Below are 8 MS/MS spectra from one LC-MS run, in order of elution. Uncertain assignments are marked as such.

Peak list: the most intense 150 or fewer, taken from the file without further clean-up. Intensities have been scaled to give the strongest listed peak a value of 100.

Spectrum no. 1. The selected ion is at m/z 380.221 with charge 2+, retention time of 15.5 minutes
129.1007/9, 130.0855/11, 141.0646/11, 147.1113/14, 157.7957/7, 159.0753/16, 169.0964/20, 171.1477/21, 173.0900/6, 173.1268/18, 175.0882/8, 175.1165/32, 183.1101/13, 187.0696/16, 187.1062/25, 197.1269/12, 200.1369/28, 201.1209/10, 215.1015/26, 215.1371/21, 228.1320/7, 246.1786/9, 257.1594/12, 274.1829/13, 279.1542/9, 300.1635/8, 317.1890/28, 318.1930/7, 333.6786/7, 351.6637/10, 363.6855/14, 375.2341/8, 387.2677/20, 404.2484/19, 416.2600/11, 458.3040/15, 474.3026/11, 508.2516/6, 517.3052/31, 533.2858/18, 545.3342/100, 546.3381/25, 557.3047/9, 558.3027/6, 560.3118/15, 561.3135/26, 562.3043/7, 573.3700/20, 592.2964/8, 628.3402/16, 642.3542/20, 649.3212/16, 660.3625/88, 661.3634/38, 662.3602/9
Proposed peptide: VDSAIVR (95%)
Elemental formula: C32H58N10O11
Cleavages seen: 6 of 6
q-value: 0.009
Fragment matches: 175.1165 y1, 187.1062 a2, 215.1015 b2, 257.1594 y2-NH3, 274.1829 y2, 387.2677 y3, 458.3040 y4, 545.3342 y5, 546.3381 y5+i, 642.3542 y6-H2O, 660.3625 y6, 661.3634 y6+i

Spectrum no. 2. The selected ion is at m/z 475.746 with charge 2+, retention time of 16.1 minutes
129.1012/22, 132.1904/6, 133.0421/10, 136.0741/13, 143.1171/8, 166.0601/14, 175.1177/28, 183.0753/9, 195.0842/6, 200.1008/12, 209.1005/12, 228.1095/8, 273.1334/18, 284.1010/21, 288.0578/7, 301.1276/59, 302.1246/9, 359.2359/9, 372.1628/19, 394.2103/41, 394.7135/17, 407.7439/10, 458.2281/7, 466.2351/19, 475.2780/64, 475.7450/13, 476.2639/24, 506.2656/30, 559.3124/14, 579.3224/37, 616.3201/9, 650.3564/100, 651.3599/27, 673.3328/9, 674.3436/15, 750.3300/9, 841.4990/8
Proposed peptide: YHAIGAYR (95%)
Elemental formula: C44H63N13O11
Cleavages seen: 5 of 7
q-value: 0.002
Fragment matches: 136.0741 imm Y, 175.1177 y1, 209.1005 internal-HA, 273.1334 a2, 301.1276 b2, 372.1628 b3, 394.2103 y7²⁺, 394.7135 y7²⁺+i, 466.2351 y4, 475.7450 precursor²⁺, 579.3224 y5, 650.3564 y6, 651.3599 y6+i

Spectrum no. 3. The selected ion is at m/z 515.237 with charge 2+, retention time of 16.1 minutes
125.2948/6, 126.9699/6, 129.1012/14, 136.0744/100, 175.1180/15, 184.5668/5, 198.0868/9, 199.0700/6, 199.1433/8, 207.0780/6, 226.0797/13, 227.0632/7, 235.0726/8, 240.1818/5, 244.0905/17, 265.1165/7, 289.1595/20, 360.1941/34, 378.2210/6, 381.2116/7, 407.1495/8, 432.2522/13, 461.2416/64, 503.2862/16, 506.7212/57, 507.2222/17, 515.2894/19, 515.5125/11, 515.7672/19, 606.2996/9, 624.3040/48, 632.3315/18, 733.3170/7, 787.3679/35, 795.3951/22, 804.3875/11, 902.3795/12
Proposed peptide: M(ox)SYEAAVSR (99%)
Elemental formula: C42H68N12O16S
Cleavages seen: 5 of 8
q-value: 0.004
Fragment matches: 136.0744 imm Y, 175.1180 y1, 207.0780 a2, 235.0726 b2, 432.2522 y4, 503.2862 y5, 506.7212 precursor-NH3²⁺, 507.2222 precursor-NH3²⁺+i, 632.3315 y6, 795.3951 y7

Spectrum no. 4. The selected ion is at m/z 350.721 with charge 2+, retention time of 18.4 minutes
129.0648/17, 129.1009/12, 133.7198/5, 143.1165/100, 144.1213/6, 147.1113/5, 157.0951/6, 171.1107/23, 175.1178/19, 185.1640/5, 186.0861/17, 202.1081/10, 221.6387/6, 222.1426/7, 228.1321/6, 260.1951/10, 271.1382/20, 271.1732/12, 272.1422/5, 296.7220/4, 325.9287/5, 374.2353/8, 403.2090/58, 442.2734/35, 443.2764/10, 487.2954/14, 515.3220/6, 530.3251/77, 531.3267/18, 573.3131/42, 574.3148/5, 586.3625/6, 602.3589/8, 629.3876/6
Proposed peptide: AVGVNLK (90%)
Elemental formula: C31H57N9O9
Cleavages seen: 6 of 6
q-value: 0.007
Fragment matches: 129.1009 y1-H2O, 143.1165 a2, 144.1213 a2+i, 147.1113 y1, 157.0951 internal-VG, 171.1107 b2, 228.1321 b3, 260.1951 y2, 271.1382 internal-GVN, 272.1422 internal-GVN+i, 374.2353 y3, 530.3251 y5, 531.3267 y5+i, 629.3876 y6

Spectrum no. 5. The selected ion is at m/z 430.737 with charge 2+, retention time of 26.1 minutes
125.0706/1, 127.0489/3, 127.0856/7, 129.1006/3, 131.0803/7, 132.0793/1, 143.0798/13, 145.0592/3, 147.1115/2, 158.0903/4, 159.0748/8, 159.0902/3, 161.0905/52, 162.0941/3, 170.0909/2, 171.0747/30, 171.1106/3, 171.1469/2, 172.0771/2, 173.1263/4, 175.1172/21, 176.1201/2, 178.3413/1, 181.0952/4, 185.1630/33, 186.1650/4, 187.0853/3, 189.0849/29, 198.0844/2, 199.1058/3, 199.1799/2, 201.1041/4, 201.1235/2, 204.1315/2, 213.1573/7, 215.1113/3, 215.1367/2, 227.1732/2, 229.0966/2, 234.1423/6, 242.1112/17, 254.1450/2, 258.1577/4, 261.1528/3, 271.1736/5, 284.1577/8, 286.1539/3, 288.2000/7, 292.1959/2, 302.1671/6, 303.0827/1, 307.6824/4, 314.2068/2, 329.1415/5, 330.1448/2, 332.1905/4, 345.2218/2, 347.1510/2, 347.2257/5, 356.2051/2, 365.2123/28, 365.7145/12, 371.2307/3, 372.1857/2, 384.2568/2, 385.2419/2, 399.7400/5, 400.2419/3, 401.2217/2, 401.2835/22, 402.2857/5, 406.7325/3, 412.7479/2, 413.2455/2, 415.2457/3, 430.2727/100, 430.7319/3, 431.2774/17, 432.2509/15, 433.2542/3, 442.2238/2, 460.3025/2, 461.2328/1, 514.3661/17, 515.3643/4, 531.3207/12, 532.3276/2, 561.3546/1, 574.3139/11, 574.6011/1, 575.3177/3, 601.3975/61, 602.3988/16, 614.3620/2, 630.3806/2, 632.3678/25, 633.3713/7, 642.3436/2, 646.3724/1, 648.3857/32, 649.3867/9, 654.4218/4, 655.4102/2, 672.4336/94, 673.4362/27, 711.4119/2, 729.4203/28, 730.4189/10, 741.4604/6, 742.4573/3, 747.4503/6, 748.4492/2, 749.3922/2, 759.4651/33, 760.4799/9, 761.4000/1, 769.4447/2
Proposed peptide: MPTVSGLR (80%); alternatively anything else (20%)
Fragment matches: 158.0903 y1-NH3, 175.1172 y1, 176.1201 y1+i, 201.1041 a2, 229.0966 b2, 271.1736 y2-NH3, 288.2000 y2, 307.6824 y6-H2O²⁺, 345.2218 y3, 356.2051 y7-H2O²⁺, 365.2123 y7²⁺, 365.7145 y7²⁺+i, 430.7319 precursor²⁺, 531.3207 y5, 532.3276 y5+i, 614.3620 y6-H2O, 632.3678 y6, 633.3713 y6+i, 711.4119 y7-H2O, 729.4203 y7, 730.4189 y7+i
Probably mixed in: TSASIILR (2+, m/z 430.76): 189.0849 b2, 347.1510 b4, 401.2835 y3, 514.3661 y4, 601.3975 y5, 672.4336 y6, 759.4651 y7

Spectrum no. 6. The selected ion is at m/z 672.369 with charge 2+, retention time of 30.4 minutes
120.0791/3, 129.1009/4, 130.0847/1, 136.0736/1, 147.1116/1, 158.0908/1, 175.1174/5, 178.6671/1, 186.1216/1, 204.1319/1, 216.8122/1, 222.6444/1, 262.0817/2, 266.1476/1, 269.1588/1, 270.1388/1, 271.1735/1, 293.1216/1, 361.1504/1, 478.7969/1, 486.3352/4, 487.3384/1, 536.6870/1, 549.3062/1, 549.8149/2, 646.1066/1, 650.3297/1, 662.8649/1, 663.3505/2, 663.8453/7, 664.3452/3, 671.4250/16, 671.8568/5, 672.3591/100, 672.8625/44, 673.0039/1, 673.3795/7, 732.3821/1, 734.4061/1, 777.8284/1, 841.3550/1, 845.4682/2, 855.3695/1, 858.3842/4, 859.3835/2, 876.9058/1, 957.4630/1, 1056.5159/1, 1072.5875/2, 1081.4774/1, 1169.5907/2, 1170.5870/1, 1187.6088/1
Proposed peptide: RDEQTLDVVLR (95%)
Elemental formula: C56H98N18O20
Cleavages seen: 6 of 10
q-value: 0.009
Fragment matches: 158.0908 y1-NH3, 175.1174 y1, 271.1735 y2-NH3, 486.3352 y4, 487.3384 y4+i, 663.3505 precursor-H2O²⁺, 663.8453 precursor-NH3²⁺, 664.3452 precursor-NH3²⁺+i, 672.3591 precursor²⁺, 672.8625 precursor²⁺+i, 841.3550 b7-NH3, 858.3842 b7, 859.3835 b7+i, 957.4630 b8, 1056.5159 b9, 1072.5875 y9, 1169.5907 b10, 1170.5870 b10+i, 1187.6088 y10

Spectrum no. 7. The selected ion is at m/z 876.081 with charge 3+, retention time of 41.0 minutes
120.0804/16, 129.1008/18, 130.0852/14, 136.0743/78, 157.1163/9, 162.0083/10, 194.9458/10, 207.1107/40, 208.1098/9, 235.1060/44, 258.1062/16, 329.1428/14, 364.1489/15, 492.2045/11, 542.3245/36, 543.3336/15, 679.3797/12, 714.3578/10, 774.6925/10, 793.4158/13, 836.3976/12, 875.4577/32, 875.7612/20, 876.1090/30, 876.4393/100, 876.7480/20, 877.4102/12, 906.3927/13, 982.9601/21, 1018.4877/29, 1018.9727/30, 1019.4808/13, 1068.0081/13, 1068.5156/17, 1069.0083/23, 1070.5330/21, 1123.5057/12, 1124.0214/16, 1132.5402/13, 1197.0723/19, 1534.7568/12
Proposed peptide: YAEQVAFFHGC(cam)FVNYNHPQLGK (90%)
Elemental formula: C122H168N32O32S
Cleavages seen: 9 of 21
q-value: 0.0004
Fragment matches: 120.0804 imm F, 129.1008 y1-H2O, 130.0852 y1-NH3, 136.0743 imm Y, 207.1107 a2, 235.1060 b2, 258.1062 internal-EQ, 329.1428 internal-AEQ, 364.1489 b3, 492.2045 b4, 542.3245 y5, 679.3797 y6, 793.4158 y7, 982.9601 y16²⁺, 1018.4877 y17²⁺, 1068.0081 y18²⁺, 1068.5156 y18²⁺+i, 1069.0083 y18²⁺+2i, 1070.5330 y9, 1123.5057 y19-NH3²⁺

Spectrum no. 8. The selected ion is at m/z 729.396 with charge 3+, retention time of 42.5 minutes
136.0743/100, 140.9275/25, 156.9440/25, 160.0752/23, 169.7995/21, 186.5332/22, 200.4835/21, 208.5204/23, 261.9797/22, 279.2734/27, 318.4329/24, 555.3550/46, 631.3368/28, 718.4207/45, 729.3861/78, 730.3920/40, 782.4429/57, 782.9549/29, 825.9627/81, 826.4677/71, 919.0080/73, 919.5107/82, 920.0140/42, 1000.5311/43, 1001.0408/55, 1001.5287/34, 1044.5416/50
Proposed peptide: VSYWSGLRPSTPSNVPLIGR (90%)
Elemental formula: C99H156N28O28
Cleavages seen: 5 of 19
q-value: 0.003
Fragment matches: 136.0743 imm Y, 555.3550 y5, 729.3861 precursor³⁺, 782.4429 y15²⁺, 825.9627 y16²⁺, 826.4677 y16²⁺+i, 919.0080 y17²⁺, 919.5107 y17²⁺+i, 920.0140 y17²⁺+2i, 1000.5311 y18²⁺, 1001.0408 y18²⁺+i

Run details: The protein sample was treated with trypsin for digestion. Measured on Orbitrap Exploris 480 (HCD).